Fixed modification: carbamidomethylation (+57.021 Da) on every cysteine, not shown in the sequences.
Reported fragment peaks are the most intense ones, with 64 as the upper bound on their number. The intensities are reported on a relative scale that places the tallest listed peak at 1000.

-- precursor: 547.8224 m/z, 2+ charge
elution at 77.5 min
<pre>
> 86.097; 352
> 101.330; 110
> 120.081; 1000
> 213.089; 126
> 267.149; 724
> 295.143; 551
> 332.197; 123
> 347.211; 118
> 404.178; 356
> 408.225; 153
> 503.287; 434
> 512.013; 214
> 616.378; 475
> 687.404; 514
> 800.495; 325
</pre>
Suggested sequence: FFLAIVTAGR
Posterior probability: 0.90
PTMs: none; Molecular formula: C53H83N13O12; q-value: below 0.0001; Taxon: Streptococcus pneumoniae; Neutral mass: 1093.630 Da
Fragment ions: 120.081 imm F | 267.149 a2 | 295.143 b2 | 687.404 y7 | 616.378 y6 | 503.287 y5 | 86.097 imm L/I | 800.495 y8 | 408.225 b3 | 332.197 internal-FLA

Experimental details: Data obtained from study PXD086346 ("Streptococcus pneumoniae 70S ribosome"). Biological source: Streptococcus pneumoniae TIGR4. Proteolysis: trypsin. MS used: Q Exactive HF.